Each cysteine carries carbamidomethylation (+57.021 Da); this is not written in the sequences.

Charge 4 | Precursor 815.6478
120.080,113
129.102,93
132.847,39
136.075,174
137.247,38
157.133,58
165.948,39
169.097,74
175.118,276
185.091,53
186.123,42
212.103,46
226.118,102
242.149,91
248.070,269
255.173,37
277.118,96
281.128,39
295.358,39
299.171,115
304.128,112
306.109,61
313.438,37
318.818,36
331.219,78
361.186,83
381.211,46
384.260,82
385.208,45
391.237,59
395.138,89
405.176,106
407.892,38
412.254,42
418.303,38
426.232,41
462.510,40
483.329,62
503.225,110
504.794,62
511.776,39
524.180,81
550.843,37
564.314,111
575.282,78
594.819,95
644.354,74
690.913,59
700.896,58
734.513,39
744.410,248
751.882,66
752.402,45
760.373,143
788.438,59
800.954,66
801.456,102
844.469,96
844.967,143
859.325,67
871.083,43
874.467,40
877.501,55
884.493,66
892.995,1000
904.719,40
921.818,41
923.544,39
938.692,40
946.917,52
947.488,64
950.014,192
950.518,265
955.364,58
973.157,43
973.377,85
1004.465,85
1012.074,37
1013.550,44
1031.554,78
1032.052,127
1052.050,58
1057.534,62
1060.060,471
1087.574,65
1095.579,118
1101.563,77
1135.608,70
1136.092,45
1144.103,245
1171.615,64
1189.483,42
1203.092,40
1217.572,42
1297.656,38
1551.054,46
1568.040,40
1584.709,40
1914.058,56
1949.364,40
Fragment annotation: 175.118 y1 +R, 331.219 y2 +R, 788.438 y6, 594.819 y10++, 644.354 y11++ +V, 700.896 y12++ +I, 744.410 y13++ +S, 800.954 y14++ +I, 844.469 y15++ +S, 892.995 y16++ +P, 950.014 y17++ +N, 1031.554 y18++ +Y, 1060.060 y19++ +G, 1095.579 y20++ +A, 1144.103 y21++ +P, 248.070 b2 +SC, 395.138 b3 +F, 524.180 b4 +E, 859.325 b7 +YTA, 973.377 b8 +N, 1171.615 y10-NH3, 955.364 b8-H2O, 169.097 int PA, 185.091 int PS, 212.103 int NP, 226.118 int PAG, 277.118 int FE, 385.208 int PSIS, 503.225 int PAGYN, 120.080 immonium F, 136.075 immonium Y, 801.456 y14++ 13C, 844.967 y15++ 13C, 950.518 y17++ 13C, 1032.052 y18++ 13C
Possible sequences:
1. SCFEYTANPAGYNPSISIVGTLEAEKERR - high, 99%
Modified residues: only the fixed ones; Chemical formula: C141H219N39O48S; Error: +0.2 ppm; Matched intensity: 59%; Source protein: Integrin alpha-6 (ITGA6, P23229); Position in protein: 540-568; Species: Homo sapiens; Neutral mass: 3258.562 Da

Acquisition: Species: Homo sapiens. Experimental condition: clinical group: histologically normal; time: fetal; material: ovary; extract: basic reversed-phase peptide fractionation; method: basic reversed-phase fractionation, LTQ Orbitrap Elite; fraction: 20. Digestion enzyme: trypsin. Fragmentation mode: HCD.